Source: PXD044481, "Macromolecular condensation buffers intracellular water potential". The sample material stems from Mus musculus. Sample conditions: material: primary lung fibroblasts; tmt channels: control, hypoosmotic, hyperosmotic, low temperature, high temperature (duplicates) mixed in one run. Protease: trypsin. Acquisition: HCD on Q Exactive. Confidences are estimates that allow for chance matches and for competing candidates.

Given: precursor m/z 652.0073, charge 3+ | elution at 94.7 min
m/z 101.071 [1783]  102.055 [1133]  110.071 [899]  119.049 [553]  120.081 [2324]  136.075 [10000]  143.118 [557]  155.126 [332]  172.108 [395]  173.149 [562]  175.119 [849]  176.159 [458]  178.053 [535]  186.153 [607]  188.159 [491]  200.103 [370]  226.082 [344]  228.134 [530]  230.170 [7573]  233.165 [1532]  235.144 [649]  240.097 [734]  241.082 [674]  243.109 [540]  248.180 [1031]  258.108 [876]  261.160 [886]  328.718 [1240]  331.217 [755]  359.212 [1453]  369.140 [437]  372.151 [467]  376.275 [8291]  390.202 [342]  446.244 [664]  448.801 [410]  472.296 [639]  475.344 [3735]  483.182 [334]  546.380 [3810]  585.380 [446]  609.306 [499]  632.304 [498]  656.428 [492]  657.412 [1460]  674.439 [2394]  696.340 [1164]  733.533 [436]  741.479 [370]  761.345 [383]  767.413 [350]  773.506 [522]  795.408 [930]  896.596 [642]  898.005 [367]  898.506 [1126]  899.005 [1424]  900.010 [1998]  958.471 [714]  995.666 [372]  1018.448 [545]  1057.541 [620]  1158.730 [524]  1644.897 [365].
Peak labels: 376.275 [y1 +K[TMT6plex]]; 475.344 [y2 +V]; 546.380 [y3 +A]; 674.439 [y4 +Q]; 773.506 [y5 +V]; 261.160 [b2 +FL]; 390.202 [b3 +E]; 632.304 [b5 +NQ]; 761.345 [b6 +E]; 1018.448 [b8 +QE]; 656.428 [y4-H2O]; 657.412 [y4-NH3]; 233.165 [a2]; 172.108 [int. QA-CO]; 200.103 [int. QA]; 228.134 [int. VQ]; 240.097 [int. QE-H2O]; 243.109 [int. NQ]; 258.108 [int. QE]; 372.151 [int. ENQ]; 101.071 [Imm-Q]; 102.055 [Imm-E]; 120.081 [Imm-F]; 136.075 [Imm-Y]; 230.170 [whole tag]
Candidate: FLENQEQEYVQAVK[TMT6plex]
Probability: 0.99
PTMs: a TMT 6/10/11-plex tag on K14
Monoisotopic mass: 1953.0046 Da
Mass error: -2.3 ppm
Matched intensity: 66%
Backbone bonds with an ion: 10 of 13
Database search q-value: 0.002
Species: Mus musculus
Neutral mass: 1953.000 Da